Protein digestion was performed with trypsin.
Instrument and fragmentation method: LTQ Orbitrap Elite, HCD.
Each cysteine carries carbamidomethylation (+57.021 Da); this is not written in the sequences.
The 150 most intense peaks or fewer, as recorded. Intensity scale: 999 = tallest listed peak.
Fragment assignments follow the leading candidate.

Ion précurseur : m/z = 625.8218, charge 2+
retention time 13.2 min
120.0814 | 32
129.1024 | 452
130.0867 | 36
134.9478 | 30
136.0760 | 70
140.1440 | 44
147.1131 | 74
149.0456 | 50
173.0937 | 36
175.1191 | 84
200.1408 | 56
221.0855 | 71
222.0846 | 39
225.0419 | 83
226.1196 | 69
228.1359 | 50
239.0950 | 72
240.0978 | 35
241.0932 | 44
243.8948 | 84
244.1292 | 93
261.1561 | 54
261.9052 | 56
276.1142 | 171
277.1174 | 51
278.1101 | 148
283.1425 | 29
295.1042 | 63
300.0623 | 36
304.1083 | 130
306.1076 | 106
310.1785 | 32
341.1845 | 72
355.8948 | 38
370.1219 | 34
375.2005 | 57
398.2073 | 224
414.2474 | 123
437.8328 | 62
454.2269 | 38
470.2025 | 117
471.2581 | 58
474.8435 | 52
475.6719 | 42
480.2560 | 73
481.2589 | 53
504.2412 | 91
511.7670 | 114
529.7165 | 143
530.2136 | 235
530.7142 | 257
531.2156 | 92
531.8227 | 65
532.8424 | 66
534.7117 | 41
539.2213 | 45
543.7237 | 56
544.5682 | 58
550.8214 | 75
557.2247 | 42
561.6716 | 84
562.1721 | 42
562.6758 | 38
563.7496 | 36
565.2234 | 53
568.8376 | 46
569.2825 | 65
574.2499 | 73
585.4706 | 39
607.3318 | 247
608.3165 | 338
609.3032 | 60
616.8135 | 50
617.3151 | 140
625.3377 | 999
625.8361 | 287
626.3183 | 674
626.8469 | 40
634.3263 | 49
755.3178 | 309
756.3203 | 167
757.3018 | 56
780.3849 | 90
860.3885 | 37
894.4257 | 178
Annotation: y1 +K (147.1131) | y2 +N (261.1561) | y3 +N (375.2005) | y4 +E (504.2412) | y5 +I (617.3151) | y6 +Y (780.3849) | y7 +N (894.4257) | y8++ +K (511.7670) | y9++ +D (569.2825) | b4 (471.2581) | b5 +Y (634.3263) | y1-H2O (129.1024) | y1-NH3 (130.0867) | y2-NH3 (244.1292) | b4-NH3 (454.2269) | parent-H2O++ (616.8135) | imm Y (136.0760)
Candidate: LDKNYIENNK 99%
PTMs: none
Molecular formula: C54H87N15O19
Calculated mass: 1249.6303 Da
Mass error: -1.0 ppm
Cleavages seen: 9 of 9
Residues the ladder does not order: none